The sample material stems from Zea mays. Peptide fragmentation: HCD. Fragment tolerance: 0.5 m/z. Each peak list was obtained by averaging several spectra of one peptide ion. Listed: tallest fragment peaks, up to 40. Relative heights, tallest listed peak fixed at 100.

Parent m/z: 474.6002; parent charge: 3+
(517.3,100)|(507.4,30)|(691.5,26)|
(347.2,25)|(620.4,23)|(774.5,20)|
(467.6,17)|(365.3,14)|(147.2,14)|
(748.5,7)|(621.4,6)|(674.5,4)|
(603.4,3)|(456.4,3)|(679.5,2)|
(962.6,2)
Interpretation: NLHAALATLGLDGR
Estimated probability: 99%
PTMs: none; Formula: C61H104N20O19; Explained intensity: 85%; Backbone bonds with an ion: 7 of 13; Order taken from the database: N1-H3, T8-L9, D12-R14
Identified fragments: 347.2 is y(3), 517.3 is y(5), 365.3 is b(3), 507.4 is b(5), 620.4 is b(6), 691.5 is b(7), 962.6 is b(10), 603.4 is b(6)-NH3, 674.5 is b(7)-NH3, 774.5 is b(8)-H2O, 621.4 is b(6) isotope